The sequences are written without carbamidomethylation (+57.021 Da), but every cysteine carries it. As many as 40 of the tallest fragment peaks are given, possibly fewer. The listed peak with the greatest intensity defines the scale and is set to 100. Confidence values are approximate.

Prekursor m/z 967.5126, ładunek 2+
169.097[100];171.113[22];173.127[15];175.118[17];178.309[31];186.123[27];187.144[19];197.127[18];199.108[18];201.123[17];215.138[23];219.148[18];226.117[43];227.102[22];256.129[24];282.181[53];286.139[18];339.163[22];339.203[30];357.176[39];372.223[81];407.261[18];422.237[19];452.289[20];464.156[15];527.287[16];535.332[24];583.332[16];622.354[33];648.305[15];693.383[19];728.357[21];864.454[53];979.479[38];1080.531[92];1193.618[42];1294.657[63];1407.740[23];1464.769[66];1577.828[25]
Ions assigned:
  407.261 y3
  622.354 y6
  693.383 y7
  864.454 y9
  979.479 y10
  1080.531 y11
  1193.618 y12
  1294.657 y13
  1407.740 y14
  1464.769 y15
  1577.828 y16
  286.139 b3
  357.176 b4
  527.287 b6
  339.163 b4-18
  169.097 int(PA)
  171.113 int(LG)
  187.144 int(LT-28)
  197.127 int(LT-18)
  215.138 int(LT)
  256.129 int(SPA)
  282.181 int(PAL)
  339.203 int(PALG)
Proposed sequence: TSPALGLTITDNGAGSAFIK
How sure: very high
Mods: none | Elemental formula: C85H140N22O29 | Theoretical neutral mass: 1933.0157 Da | Mass error: -2.6 ppm | Share of listed intensity explained: 67% | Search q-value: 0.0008 | Residues the ladder does not order: T1-P3, N12-G13, G15-A17, F18-K20

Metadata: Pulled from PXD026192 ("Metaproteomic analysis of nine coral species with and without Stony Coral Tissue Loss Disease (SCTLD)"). Metaproteomic survey of the coral holobiont in nine reef-building coral species sampled as apparently healthy colonies or colonies with Stony Coral Tissue Loss Disease (SCTLD), to find molecular traits of disease progression shared across species. The runs here cover six species. Sample details: organism: Dichocoenia stokesii; material: coral nubbin (tissue with skeleton). Digestion enzyme: trypsin. Tandem mass spectra were obtained on Orbitrap Fusion Lumos.